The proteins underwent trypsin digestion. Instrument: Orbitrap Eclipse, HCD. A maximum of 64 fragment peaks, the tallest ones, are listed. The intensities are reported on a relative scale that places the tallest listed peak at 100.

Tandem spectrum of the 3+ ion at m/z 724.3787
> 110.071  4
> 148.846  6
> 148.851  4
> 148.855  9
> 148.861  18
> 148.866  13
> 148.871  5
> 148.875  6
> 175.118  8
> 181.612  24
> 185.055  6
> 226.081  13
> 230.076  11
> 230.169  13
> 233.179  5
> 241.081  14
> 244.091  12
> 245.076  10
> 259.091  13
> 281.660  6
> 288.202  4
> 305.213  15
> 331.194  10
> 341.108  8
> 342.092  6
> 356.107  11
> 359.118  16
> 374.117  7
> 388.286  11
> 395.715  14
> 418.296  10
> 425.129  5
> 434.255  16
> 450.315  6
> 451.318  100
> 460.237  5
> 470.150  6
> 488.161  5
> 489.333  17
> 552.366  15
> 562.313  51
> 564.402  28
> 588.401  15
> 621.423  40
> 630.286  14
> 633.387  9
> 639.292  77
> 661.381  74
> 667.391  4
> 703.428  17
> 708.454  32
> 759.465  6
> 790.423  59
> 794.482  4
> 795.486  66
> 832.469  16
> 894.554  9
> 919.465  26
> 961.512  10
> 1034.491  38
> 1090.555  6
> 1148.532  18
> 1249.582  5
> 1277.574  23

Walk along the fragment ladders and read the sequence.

At charge 3+, a precursor m/z of 724.3787 gives a neutral mass of 2170.114 Da.

Start at 19.018 (water plus a proton) and follow the y series from the C-terminus:
y1 451.318: +432.300 = K(+304.21)
y2 564.402: +113.084 = L/I
y3 621.423: +57.021 = G
y4 708.454: +87.031 = S
y5 795.486: +87.032 = S
y6 894.554: +99.068 = V
What is left from the last y ion to MH+: 1276.57 = a gap (residues unknown)

b ladder (N-terminus first), start = proton (1.007):
b1 434.255: +433.248 = E with the terminal +304.21
b2 562.313: +128.058 = Q
b3 661.381: +99.068 = V
b4 790.423: +129.042 = E
b5 919.465: +129.042 = E
b6 1034.491: +115.026 = D
b7 1148.532: +114.041 = N
b8 1277.574: +129.042 = E

[TMTpro]-EQVEEDNEVSSGLK[TMTpro] matches; calculated mass 2170.125 Da. Caveat: nothing in these steps tells L from I.

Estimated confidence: 0.99
Marked peaks: 226.081: internal NE-H2O | 230.076: internal DN | 241.081: internal EE-H2O | 244.091: internal NE | 245.076: internal ED | 259.091: internal EE | 305.213: intact tag | 341.108: internal EDN-H2O | 356.107: internal EED-H2O | 359.118: internal EDN | 374.117: internal EED | 434.255: b1 | 451.318: y1 | 488.161: internal EEDN | 562.313: b2 | 564.402: y2 | 621.423: y3 | 633.387: a3 | 661.381: b3 | 708.454: y4 | 790.423: b4 | 795.486: y5 | 894.554: y6 | 919.465: b5 | 1034.491: b6 | 1148.532: b7 | 1249.582: a8 | 1277.574: b8